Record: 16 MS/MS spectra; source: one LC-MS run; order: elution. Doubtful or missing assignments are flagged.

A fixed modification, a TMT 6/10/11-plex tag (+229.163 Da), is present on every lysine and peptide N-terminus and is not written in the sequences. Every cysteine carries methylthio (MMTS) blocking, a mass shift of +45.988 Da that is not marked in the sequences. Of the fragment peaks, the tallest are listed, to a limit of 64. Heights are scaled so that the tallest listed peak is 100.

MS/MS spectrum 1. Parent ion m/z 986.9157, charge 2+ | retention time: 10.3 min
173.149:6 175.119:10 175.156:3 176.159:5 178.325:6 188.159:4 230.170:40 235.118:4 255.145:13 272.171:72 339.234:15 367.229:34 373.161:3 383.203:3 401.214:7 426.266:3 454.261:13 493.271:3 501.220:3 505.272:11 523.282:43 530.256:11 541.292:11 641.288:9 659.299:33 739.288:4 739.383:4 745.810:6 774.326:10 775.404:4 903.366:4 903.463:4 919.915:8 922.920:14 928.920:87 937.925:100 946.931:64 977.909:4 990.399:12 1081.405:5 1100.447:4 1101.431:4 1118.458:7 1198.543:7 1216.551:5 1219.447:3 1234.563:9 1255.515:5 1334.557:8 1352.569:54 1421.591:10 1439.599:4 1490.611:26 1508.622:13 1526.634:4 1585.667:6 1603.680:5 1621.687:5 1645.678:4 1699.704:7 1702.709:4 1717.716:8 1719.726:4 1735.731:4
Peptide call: HSS(ph)PHQSEDEEEPR
Chance of being right: 99%
Molecular formula: C74[13C]4H119N23[15N]O34P | Observed mass: 1971.817 Da
Identified fragments: 175.119 = y1, 272.171 = y2, 401.214 = y3, 530.256 = y4, 659.299 = y5, 774.326 = y6, 903.366 = y7, 990.399 = y8, 1118.458 = y9, 1255.515 = y10, 1352.569 = y11, 367.229 = b1, 454.261 = b2, 255.145 = y2-NH3, 383.203 = y3-H2O, 641.288 = y5-H2O, 1100.447 = y9-H2O, 1101.431 = y9-NH3, 1334.557 = y11-H2O, 1421.591 = y12-H3PO4, 1508.622 = y13-H3PO4, 523.282 = b3-H3PO4, 1216.551 = b9-H3PO4, 1603.680 = b12-H3PO4, 339.234 = a1, 426.266 = a2, 937.925 = p-H3PO4++, 977.909 = p-H2O++, 235.118 = internal PH, 230.170 = tag ion

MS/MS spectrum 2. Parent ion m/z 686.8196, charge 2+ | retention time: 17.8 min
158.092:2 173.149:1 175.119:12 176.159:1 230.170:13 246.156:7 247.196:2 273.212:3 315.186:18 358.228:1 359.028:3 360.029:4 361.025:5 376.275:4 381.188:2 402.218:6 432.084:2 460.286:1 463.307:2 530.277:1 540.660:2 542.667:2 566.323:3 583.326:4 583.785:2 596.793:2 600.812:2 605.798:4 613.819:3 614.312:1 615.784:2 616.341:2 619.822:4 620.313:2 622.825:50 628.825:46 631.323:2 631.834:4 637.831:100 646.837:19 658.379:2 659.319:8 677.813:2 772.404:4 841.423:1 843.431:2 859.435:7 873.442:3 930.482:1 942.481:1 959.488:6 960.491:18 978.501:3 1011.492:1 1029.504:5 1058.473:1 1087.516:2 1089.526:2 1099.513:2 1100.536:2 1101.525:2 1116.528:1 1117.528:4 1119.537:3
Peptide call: GDQELSST(ph)AR
Chance of being right: 55%
Also possible: GDQELSS(ph)TAR (confidence 40%); GDQELS(ph)STAR (confidence 5%)
Localization is not certain.
Observed mass: 1371.625 Da
Identified fragments (top candidate): 175.119 = y1, 246.156 = y2, 402.218 = b2, 530.277 = b3, 659.319 = b4, 772.404 = b5, 859.435 = b6, 158.092 = y1-NH3, 616.341 = y6-H3PO4, 873.442 = y8-H3PO4, 841.423 = b6-H2O, 1029.504 = b8-H3PO4, 1100.536 = b9-H3PO4, 631.323 = a4, 637.831 = p-H3PO4++, 677.813 = p-H2O++, 230.170 = tag ion

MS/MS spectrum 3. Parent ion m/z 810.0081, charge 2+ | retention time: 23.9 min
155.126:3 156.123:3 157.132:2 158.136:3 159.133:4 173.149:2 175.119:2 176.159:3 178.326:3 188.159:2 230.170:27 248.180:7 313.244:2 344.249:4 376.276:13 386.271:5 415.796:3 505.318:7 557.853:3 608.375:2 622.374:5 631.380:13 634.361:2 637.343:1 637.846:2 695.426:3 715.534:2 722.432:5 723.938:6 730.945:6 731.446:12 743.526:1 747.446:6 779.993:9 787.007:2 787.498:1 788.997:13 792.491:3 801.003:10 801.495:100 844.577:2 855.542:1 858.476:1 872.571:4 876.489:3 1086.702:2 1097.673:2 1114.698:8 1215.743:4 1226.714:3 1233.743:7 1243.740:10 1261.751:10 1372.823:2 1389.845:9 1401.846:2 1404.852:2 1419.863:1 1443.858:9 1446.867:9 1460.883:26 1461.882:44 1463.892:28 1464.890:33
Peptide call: RKELEEK
Chance of being right: 99%
Molecular formula: C63[13C]12H130N15[15N]3O20 | Observed mass: 1618.002 Da
Identified fragments: 376.276 = y1, 505.318 = y2, 634.361 = y3, 747.446 = y4, 876.489 = y5, 1233.743 = y6, 386.271 = b1, 743.526 = b2, 872.571 = b3, 1114.698 = b5, 557.853 = b5++, 1243.740 = b6, 622.374 = b6++, 858.476 = y5-H2O, 1215.743 = y6-H2O, 608.375 = y6-H2O++, 855.542 = b3-NH3, 1097.673 = b5-NH3, 1226.714 = b6-NH3, 715.534 = a2, 844.577 = a3, 1086.702 = a5, 801.003 = p-H2O++, 801.495 = p-NH3++, 230.170 = tag ion

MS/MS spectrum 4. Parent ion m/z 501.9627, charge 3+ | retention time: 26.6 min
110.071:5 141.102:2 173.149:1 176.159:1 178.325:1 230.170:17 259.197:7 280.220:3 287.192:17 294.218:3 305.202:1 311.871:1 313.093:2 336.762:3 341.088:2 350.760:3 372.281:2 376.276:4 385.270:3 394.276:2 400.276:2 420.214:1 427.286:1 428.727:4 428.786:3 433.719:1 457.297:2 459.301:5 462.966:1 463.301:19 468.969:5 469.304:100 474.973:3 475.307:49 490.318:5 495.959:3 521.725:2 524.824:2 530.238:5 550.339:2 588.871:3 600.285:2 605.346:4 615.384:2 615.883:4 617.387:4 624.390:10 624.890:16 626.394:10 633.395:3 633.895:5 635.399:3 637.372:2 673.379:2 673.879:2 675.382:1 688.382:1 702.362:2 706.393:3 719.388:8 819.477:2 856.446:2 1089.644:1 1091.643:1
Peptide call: KLS(ph)SSSK
Chance of being right: 90%
Molecular formula: C54[13C]12H118N12[15N]3O21P | Observed mass: 1502.866 Da
Identified fragments: 376.276 = y1, 550.339 = y3, 637.372 = y4, 294.218 = b1++, 350.760 = b2++, 706.393 = y5-H3PO4, 819.477 = y6-H3PO4, 385.270 = b3-H3PO4++, 428.786 = b4-H3PO4++, 469.304 = p-H3PO4+++, 495.959 = p-H2O+++, 230.170 = tag ion

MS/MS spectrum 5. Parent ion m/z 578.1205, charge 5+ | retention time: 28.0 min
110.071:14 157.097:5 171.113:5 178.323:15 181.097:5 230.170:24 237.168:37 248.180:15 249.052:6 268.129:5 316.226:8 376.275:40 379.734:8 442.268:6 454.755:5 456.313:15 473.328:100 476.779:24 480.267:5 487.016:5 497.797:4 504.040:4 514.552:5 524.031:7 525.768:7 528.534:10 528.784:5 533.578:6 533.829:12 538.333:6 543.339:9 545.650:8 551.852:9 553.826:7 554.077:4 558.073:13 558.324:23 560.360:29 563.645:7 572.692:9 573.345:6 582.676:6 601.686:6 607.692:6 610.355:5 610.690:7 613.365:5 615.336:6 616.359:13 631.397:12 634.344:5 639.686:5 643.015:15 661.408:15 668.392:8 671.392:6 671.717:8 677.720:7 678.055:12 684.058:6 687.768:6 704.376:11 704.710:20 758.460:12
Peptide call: AQGQIRS(ph)PTKTHTPSPTSPK
Chance of being right: 85%
Also possible: something else (confidence 15%)
Molecular formula: C114[13C]12H212N32[15N]3O39P | Observed mass: 2885.566 Da
Identified fragments: 376.275 = y1, 473.328 = y2, 237.168 = y2++, 560.360 = y3, 661.408 = y4, 758.460 = y5, 379.734 = y5++, 442.268 = b6++, 525.768 = b7++, 615.336 = b12+++, 543.339 = y3-NH3, 476.779 = b7-H3PO4++, 110.071 = imm(H), 230.170 = tag ion

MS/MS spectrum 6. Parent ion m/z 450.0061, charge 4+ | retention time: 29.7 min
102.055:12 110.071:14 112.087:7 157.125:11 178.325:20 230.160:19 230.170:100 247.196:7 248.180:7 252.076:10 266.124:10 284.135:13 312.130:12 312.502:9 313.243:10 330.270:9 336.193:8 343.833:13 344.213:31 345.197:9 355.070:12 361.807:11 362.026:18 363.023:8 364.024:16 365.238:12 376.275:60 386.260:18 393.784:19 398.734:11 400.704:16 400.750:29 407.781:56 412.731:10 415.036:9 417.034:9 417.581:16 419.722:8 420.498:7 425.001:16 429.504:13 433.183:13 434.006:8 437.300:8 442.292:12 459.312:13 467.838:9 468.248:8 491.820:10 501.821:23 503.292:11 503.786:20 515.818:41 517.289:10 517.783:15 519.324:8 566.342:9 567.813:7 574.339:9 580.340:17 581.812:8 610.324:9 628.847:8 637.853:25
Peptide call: NLKSEEDM(ox)K
Chance of being right: 99%
Molecular formula: C68[13C]12H136N15[15N]3O25S | Observed mass: 1795.995 Da
Identified fragments: 376.275 = y1, 344.213 = b1, 407.781 = b3++, 515.818 = b5++, 580.340 = b6++, 637.853 = b7++, 459.312 = y2-CH4SO, 574.339 = y3-CH4SO, 442.292 = b4-H2O++, 628.847 = b7-H2O++, 434.006 = p-CH4SO++++, 102.055 = imm(E), 230.170 = tag ion

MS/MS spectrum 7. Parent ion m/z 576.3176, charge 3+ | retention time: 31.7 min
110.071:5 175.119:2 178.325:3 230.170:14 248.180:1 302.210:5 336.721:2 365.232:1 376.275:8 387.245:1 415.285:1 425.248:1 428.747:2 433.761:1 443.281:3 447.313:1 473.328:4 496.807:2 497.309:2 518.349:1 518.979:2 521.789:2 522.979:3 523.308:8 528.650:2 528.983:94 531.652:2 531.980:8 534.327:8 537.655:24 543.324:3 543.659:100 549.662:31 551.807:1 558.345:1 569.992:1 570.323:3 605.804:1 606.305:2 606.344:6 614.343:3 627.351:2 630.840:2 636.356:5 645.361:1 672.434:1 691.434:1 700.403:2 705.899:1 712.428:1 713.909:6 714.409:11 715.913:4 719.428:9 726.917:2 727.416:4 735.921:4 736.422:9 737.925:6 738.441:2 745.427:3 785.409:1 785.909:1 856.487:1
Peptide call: GGVYLHTS(ph)ARK
Chance of being right: 98%
Molecular formula: C68[13C]8H126N19[15N]2O22P | Observed mass: 1725.931 Da
Identified fragments: 376.275 = y1, 302.210 = y3++, 443.281 = b3, 606.344 = b4, 719.428 = b5, 856.487 = b6, 428.747 = b6++, 672.434 = y4-H3PO4, 336.721 = y4-H3PO4++, 387.245 = y5-H3PO4++, 627.351 = b10-H3PO4++, 415.285 = a3, 691.434 = a5, 543.659 = p-H3PO4+++, 110.071 = imm(H), 230.170 = tag ion

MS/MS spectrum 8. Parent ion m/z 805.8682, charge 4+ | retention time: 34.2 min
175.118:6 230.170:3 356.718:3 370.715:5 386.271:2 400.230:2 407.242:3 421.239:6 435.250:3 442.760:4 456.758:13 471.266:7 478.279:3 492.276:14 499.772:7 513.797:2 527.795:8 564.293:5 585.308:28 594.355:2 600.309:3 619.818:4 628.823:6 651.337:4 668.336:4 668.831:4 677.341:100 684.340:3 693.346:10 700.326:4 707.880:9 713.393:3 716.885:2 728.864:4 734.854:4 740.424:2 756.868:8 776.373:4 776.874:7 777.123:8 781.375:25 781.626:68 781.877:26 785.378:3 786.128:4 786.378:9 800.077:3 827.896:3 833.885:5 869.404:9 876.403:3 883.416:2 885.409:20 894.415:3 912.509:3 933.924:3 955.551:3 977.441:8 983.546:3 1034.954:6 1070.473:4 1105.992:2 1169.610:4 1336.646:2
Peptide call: RGPAETAAADSEADT(ph)DPEEERIEAGPAR
Chance of being right: 99%
Molecular formula: C125[13C]4H208N38[15N]O55P | Observed mass: 3219.444 Da
Identified fragments: 175.118 = y1, 400.230 = y4, 471.266 = y5, 600.309 = y6, 713.393 = y7, 435.250 = y8++, 499.772 = y9++, 564.293 = y10++, 677.341 = y12++, 734.854 = y13++, 386.271 = b1, 740.424 = b5, 370.715 = b5++, 421.239 = b6++, 912.509 = b7, 456.758 = b7++, 983.546 = b8, 492.276 = b8++, 527.795 = b9++, 1169.610 = b10, 585.308 = b10++, 628.823 = b11++, 693.346 = b12++, 728.864 = b13++, 786.378 = b14++, 1336.646 = y12-NH3, 668.336 = y12-H2O++, 668.831 = y12-NH3++, 776.373 = y14-H3PO4++, 833.885 = y15-H3PO4++, 869.404 = y16-H3PO4++, 977.441 = y18-H3PO4++, 1034.954 = y19-H3PO4++, 1070.473 = y20-H3PO4++, 1105.992 = y21-H3PO4++, 594.355 = b4-NH3, 619.818 = b11-H2O++, 684.340 = b12-H2O++, 827.896 = b15-H3PO4++, 885.409 = b16-H3PO4++, 955.551 = a8, 781.375 = p-H3PO4++++, 230.170 = tag ion, 776.874 = y14-H3PO4++ iso1, 781.626 = p-H3PO4++++ iso1, 781.877 = p-H3PO4++++ iso2

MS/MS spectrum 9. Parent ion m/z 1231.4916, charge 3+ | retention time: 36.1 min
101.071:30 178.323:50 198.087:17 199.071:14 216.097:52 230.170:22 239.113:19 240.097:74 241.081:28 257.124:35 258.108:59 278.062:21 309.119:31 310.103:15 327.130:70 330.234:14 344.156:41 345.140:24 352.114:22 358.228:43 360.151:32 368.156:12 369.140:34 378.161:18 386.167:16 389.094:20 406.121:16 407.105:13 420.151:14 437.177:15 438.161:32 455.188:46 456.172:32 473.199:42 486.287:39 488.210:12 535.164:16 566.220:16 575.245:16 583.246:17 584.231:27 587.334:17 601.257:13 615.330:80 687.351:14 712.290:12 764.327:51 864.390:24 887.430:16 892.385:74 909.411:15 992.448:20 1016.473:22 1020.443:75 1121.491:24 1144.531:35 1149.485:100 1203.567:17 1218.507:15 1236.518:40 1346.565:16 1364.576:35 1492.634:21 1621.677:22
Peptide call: QQECQQESQQECQQESQQESQQESQQGSS
Chance of being right: 90%
Molecular formula: C136[13C]4H223N44[15N]O64S4 | Observed mass: 3691.453 Da
Identified fragments: 378.161 = y4, 358.228 = b1, 486.287 = b2, 615.330 = b3, 764.327 = b4, 892.385 = b5, 1020.443 = b6, 1149.485 = b7, 1236.518 = b8, 1364.576 = b9, 1492.634 = b10, 1621.677 = b11, 360.151 = y4-H2O, 488.210 = y5-H2O, 575.245 = y6-H2O, 1218.507 = b8-H2O, 1346.565 = b9-H2O, 330.234 = a1, 587.334 = a3, 864.390 = a5, 992.448 = a6, 1121.491 = a7, 327.130 = internal QES-H2O, 344.156 = internal SQQ, 345.140 = internal QES, 368.156 = internal QQE-H2O, 386.167 = internal QQE, 389.094 = internal QEC-H2O, 406.121 = internal CQQ, 407.105 = internal QEC, 473.199 = internal QQES, 535.164 = internal QECQ, 101.071 = imm(Q), 230.170 = tag ion

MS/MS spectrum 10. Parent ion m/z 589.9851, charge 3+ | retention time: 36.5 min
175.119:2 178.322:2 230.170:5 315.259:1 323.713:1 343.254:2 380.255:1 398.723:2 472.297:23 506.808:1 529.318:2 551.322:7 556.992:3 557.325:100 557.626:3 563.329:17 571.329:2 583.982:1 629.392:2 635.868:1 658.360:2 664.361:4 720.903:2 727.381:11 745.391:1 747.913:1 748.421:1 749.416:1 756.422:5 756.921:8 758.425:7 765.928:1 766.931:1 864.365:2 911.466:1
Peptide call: LGEES(ph)PSLNKR
Chance of being right: 90%
Also possible: LGEESPS(ph)LNKR (confidence 10%)
Localization is not certain.
Molecular formula: C67[13C]8H129N18[15N]2O26P | Observed mass: 1766.933 Da
Identified fragments (top candidate): 175.119 = y1, 323.713 = y3++, 380.255 = y4++, 472.297 = y6++, 343.254 = b1, 529.318 = b3, 658.360 = b4, 629.392 = y3-NH3, 506.808 = y7-H3PO4++, 571.329 = y8-H3PO4++, 664.361 = y10-H3PO4++, 727.381 = b5-H3PO4, 911.466 = b7-H3PO4, 315.259 = a1, 557.325 = p-H3PO4+++, 583.982 = p-H2O+++, 230.170 = tag ion

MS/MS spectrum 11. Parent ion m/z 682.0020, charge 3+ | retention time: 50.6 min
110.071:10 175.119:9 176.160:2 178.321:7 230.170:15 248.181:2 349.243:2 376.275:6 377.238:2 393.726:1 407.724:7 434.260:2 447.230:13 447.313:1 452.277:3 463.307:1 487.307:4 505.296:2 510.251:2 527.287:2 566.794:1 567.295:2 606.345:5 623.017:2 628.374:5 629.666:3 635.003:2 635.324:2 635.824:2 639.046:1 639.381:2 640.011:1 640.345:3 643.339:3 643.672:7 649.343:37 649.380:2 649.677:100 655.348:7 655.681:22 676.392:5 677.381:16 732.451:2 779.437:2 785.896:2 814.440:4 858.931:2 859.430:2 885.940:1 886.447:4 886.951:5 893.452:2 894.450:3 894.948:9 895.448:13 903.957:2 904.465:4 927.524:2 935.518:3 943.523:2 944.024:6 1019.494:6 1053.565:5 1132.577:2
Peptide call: FGATAHLGS(ph)PCKDR
Chance of being right: 99%
Molecular formula: C79[13C]8H141N22[15N]2O26PS2 | Observed mass: 2042.984 Da
Identified fragments: 175.119 = y1, 893.452 = y5, 447.230 = y5++, 377.238 = b1, 434.260 = b2, 505.296 = b3, 606.345 = b4, 677.381 = b5, 814.440 = b6, 407.724 = b6++, 927.524 = b7, 1019.494 = y7-H3PO4, 510.251 = y7-H3PO4++, 1132.577 = y8-H3PO4, 566.794 = y8-H3PO4++, 635.324 = y9-H3PO4++, 1053.565 = b9-H3PO4, 527.287 = b9-H3PO4++, 886.447 = b13-H3PO4++, 349.243 = a1, 649.343 = p-H3PO4+++, 110.071 = imm(H), 230.170 = tag ion, 567.295 = y8-H3PO4++ iso1, 635.824 = y9-H3PO4++ iso1, 886.951 = b13-H3PO4++ iso1

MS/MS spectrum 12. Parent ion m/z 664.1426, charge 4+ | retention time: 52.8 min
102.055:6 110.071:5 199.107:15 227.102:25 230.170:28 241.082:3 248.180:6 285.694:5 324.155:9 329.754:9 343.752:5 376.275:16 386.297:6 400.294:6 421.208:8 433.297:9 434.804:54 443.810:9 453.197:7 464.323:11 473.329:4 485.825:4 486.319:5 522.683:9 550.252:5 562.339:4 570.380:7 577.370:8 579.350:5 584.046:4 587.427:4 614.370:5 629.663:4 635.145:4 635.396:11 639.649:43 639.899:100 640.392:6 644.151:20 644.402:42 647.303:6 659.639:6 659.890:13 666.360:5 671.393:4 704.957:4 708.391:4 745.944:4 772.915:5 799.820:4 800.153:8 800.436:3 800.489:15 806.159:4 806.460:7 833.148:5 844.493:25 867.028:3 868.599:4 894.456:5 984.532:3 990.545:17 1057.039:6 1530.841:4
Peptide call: KVLS(ph)PTAAKPSPFEGK
Chance of being right: 99%
Molecular formula: C108[13C]16H206N23[15N]4O33P | Observed mass: 2652.541 Da
Identified fragments: 376.275 = y1, 433.297 = y2, 562.339 = y3, 806.460 = y5, 990.545 = y7, 844.493 = y12++, 984.532 = y14++, 587.427 = b1, 343.752 = b2++, 400.294 = b3++, 868.599 = b4-H3PO4, 434.804 = b4-H3PO4++, 639.649 = p-H3PO4++++, 659.639 = p-H2O++++, 659.890 = p-NH3++++, 102.055 = imm(E), 230.170 = tag ion, 639.899 = p-H3PO4++++ iso1

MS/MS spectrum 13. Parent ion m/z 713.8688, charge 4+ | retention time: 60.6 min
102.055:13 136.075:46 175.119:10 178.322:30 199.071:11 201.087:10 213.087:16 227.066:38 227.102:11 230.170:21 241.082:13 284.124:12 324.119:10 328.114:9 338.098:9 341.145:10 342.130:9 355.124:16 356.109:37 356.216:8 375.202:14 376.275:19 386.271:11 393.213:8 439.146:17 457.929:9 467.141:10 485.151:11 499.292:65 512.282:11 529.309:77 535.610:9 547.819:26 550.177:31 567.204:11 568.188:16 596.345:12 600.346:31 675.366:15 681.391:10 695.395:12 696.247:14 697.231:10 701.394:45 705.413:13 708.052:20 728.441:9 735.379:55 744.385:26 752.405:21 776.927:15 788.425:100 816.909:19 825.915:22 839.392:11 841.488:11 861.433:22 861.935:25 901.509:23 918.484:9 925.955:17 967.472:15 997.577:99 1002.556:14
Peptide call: RPLGNFT(ph)PPPTYAETLSTAPVASR
Chance of being right: 99%
Molecular formula: C122[13C]4H200N32[15N]O40P | Observed mass: 2851.446 Da
Identified fragments: 175.119 = y1, 529.309 = y5, 600.346 = y6, 701.394 = y7, 788.425 = y8, 901.509 = y9, 1002.556 = y10, 386.271 = b1, 744.385 = b11++, 825.915 = b12++, 861.433 = b13++, 925.955 = b14++, 512.282 = y5-NH3, 997.577 = b7-H3PO4, 499.292 = b7-H3PO4++, 547.819 = b8-H3PO4++, 596.345 = b9-H3PO4++, 695.395 = b11-H3PO4++, 735.379 = b11-H2O++, 776.927 = b12-H3PO4++, 816.909 = b12-H2O++, 967.472 = b15-H2O++, 201.087 = internal AE, 393.213 = internal PPPT, 102.055 = imm(E), 136.075 = imm(Y), 230.170 = tag ion, 861.935 = b13++ iso1

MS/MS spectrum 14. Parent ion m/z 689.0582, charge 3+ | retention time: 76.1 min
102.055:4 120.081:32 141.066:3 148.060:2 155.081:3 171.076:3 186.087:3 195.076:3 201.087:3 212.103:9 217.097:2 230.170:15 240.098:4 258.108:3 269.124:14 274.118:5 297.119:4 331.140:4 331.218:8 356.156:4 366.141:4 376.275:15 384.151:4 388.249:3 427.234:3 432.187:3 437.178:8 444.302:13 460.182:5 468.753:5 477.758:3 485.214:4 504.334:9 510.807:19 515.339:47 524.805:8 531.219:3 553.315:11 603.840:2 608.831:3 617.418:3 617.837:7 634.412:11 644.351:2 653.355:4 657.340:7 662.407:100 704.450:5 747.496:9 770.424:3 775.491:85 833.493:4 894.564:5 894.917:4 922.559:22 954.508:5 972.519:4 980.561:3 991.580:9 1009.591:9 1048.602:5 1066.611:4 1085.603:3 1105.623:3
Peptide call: SNPELTTLFESIQK
Chance of being right: 90%
Molecular formula: C87[13C]8H155N19[15N]2O29 | Observed mass: 2064.153 Da
Identified fragments: 376.275 = y1, 504.334 = y2, 617.418 = y3, 704.450 = y4, 833.493 = y5, 980.561 = y6, 657.340 = b4, 770.424 = b5, 972.519 = b7, 1085.603 = b8, 954.508 = b7-H2O, 102.055 = imm(E), 120.081 = imm(F), 230.170 = tag ion

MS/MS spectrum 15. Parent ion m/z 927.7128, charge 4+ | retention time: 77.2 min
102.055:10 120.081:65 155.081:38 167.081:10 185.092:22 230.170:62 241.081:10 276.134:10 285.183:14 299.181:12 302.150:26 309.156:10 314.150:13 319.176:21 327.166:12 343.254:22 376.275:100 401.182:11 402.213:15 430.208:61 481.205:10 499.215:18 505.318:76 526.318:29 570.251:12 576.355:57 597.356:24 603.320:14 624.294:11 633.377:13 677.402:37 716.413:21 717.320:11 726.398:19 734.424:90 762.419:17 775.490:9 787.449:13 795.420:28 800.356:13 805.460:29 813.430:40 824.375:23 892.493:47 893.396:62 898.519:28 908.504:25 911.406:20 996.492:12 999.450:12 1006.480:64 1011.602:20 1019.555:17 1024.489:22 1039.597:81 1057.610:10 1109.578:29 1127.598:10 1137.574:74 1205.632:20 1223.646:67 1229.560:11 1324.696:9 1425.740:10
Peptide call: LGGS(ph)AESLIPGFQPTQGDAFTTPSFSAGTAEK
Chance of being right: 99%
Molecular formula: C156[13C]8H254N37[15N]2O56P | Observed mass: 3706.822 Da
Identified fragments: 376.275 = y1, 505.318 = y2, 576.355 = y3, 677.402 = y4, 734.424 = y5, 805.460 = y6, 892.493 = y7, 1223.646 = y10, 1324.696 = y11, 1425.740 = y12, 343.254 = b1, 624.294 = b4, 824.375 = b6, 911.406 = b7, 1024.489 = b8, 1137.574 = b9, 716.413 = y5-H2O, 787.449 = y6-H2O, 1205.632 = y10-H2O, 603.320 = y10-H2O++, 526.318 = b4-H3PO4, 597.356 = b5-H3PO4, 726.398 = b6-H3PO4, 813.430 = b7-H3PO4, 893.396 = b7-H2O, 1006.480 = b8-H2O, 1039.597 = b9-H3PO4, 996.492 = a8, 1109.578 = a9, 155.081 = internal PG, 167.081 = internal PS-H2O, 185.092 = internal PS, 276.134 = internal FQ, 302.150 = internal PGF, 309.156 = internal QPT-H2O, 327.166 = internal QPT, 430.208 = internal PGFQ, 499.215 = internal PTQGD, 570.251 = internal PTQGDA, 102.055 = imm(E), 120.081 = imm(F), 230.170 = tag ion

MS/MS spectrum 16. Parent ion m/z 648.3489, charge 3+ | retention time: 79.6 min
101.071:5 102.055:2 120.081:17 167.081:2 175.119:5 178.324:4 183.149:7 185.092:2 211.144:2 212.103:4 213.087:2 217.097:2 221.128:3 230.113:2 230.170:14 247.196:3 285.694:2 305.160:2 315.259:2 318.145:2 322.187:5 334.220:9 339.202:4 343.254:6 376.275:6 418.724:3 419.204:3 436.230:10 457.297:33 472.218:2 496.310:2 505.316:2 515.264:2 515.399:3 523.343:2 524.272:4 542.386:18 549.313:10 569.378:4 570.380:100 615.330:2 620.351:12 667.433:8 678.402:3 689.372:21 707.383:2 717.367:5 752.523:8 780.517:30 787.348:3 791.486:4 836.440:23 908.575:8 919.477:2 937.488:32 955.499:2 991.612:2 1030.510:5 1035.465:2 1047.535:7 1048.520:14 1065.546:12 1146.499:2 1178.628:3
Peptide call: INLPIQTFS(ph)ALNFR
Chance of being right: 99%
Molecular formula: C84[13C]4H141N21[15N]O25P | Observed mass: 1942.025 Da
Identified fragments: 175.119 = y1, 322.187 = y2, 436.230 = y3, 549.313 = y4, 620.351 = y5, 787.348 = y6, 1035.465 = y8, 343.254 = b1, 457.297 = b2, 570.380 = b3, 667.433 = b4, 780.517 = b5, 908.575 = b6, 305.160 = y2-NH3, 419.204 = y3-NH3, 689.372 = y6-H3PO4, 836.440 = y7-H3PO4, 418.724 = y7-H3PO4++, 937.488 = y8-H3PO4, 1065.546 = y9-H3PO4, 1146.499 = y9-NH3, 1178.628 = y10-H3PO4, 991.612 = b7-H2O, 315.259 = a1, 542.386 = a3, 752.523 = a5, 183.149 = internal LP-CO, 211.144 = internal LP, 212.103 = internal QT-H2O, 230.113 = internal QT, 339.202 = internal PIQ, 101.071 = imm(Q), 120.081 = imm(F), 230.170 = tag ion

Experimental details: Source organism: Mus musculus. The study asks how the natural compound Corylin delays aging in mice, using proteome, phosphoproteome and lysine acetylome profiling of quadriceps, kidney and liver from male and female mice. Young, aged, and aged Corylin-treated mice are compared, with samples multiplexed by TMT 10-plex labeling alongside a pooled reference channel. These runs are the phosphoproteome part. Experimental condition: strain: C57BL/6J; material: quadriceps muscle; extract: TiO2 phosphopeptide enrichment (acetyl-lysine flow-through); sex: female; mixed groups: young, aged, aged + Corylin, pooled reference. Peptides were generated by digestion with trypsin. The instrument was Orbitrap Fusion Lumos.